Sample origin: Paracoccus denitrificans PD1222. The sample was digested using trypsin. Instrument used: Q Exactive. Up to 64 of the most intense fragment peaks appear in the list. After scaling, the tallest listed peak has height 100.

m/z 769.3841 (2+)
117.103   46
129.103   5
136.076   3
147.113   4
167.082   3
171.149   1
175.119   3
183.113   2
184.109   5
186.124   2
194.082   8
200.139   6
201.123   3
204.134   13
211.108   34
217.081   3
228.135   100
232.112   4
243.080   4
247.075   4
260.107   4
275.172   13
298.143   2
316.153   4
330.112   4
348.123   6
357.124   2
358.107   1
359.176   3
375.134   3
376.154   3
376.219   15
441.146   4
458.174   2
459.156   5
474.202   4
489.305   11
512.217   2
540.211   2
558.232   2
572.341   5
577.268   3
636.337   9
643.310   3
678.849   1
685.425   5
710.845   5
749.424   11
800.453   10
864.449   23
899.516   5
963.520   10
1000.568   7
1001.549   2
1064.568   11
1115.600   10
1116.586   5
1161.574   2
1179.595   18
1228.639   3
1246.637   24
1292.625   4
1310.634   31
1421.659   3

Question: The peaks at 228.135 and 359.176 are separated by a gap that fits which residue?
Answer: That is a gap of 131.041, so it matches methionine (M) (residue mass 131.040).

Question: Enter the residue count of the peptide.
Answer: Peptide length = 14 residues.

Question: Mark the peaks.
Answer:
129.103 → y1-H2O
147.113 → y1
183.113 → TV-H2O internal
186.124 → y2-H2O
200.139 → a2
201.123 → TV internal
204.134 → y2
211.108 → b2-NH3
217.081 → DT internal
228.135 → b2
232.112 → QM-CO internal
247.075 → MD internal
260.107 → QM internal
275.172 → y3
298.143 → DTV-H2O internal
316.153 → DTV internal
330.112 → MDT-H2O internal
348.123 → MDT internal
359.176 → b3
375.134 → QMD internal
376.154 → DLM(ox) internal
376.219 → y4
474.202 → b4
489.305 → y5
572.341 → y6-CH4SO
636.337 → y6
685.425 → y7-CH4SO
710.845 → y13-H2O^2
749.424 → y7
800.453 → y8-CH4SO
864.449 → y8
899.516 → y9-CH4SO
963.520 → y9
1000.568 → y10-CH4SO
1064.568 → y10
1115.600 → y11-CH4SO
1161.574 → y11-H2O
1179.595 → y11
1246.637 → y12-CH4SO
1292.625 → y12-H2O
1310.634 → y12
1421.659 → y13-NH3

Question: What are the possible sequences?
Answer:
  VQMDTVDLM(ox)LTAGK, very high